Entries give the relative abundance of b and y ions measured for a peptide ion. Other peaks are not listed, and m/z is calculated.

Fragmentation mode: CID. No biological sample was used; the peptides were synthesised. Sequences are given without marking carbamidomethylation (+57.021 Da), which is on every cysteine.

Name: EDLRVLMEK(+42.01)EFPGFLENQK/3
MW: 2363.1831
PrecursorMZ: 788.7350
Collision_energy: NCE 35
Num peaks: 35
389.214 8 y3
429.231 3 b7++
466.745 41 y8++
514.262 2 b4
518.257 9 y4
540.280 22 y9++
578.805 10 b9++
604.801 2 y10++
613.330 2 b5
631.341 12 y5
643.326 34 b10++
689.854 6 y11++
716.861 77 b11++
726.414 10 b6
754.375 7 y12++
765.387 8 b12++
778.409 7 y6
819.895 6 y13++
835.431 11 y7
857.455 9 b7
867.432 15 b14++
923.974 7 b15++
925.971 2 y15++
932.484 100 y8
986.498 8 b8
988.495 10 b16++
1004.022 3 y16++
1045.517 2 b17++
1060.564 2 y17++
1079.552 17 y9
1109.546 8 b18++
1156.603 3 b9
1208.595 5 y10
1285.646 10 b10
1432.714 18 b11

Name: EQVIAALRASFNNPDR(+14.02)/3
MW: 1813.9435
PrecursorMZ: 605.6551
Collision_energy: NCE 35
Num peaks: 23
189.135 2 y1
258.108 3 b2
315.154 2 y5++
357.177 2 b3
388.688 3 y6++
401.214 13 y3
432.204 5 y7++
467.723 4 y8++
470.261 1 b4
515.257 7 y4
520.298 8 b10++
541.298 2 b5
545.773 18 y9++
593.833 66 b11++
629.300 14 y5
637.834 67 y11++
673.352 100 y12++
707.875 6 b13++
729.894 47 y13++
776.369 12 y6
779.428 38 y14++
863.401 4 y7
934.438 9 y8

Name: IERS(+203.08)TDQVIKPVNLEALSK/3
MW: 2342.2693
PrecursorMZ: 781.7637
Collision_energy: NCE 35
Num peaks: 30
234.145 2 y2
347.229 2 y3
399.235 1 b3
418.266 8 y4
485.782 4 y9++
547.309 2 y5
549.830 12 y10++
566.778 1 b8++
606.372 4 y11++
655.906 2 y12++
660.393 2 y6
719.935 14 y13++
735.894 3 b11++
774.436 4 y7
842.449 2 b13++
873.504 4 y8
898.991 3 b14++
905.421 27 b6
963.513 5 b15++
970.557 100 y9
973.028 14 y16++
999.031 5 b16++
1033.480 5 b7
1055.573 4 b17++
1098.652 20 y10
1132.548 17 b8
1211.736 7 y11
1245.632 30 b9
1373.727 5 b10
1438.863 2 y13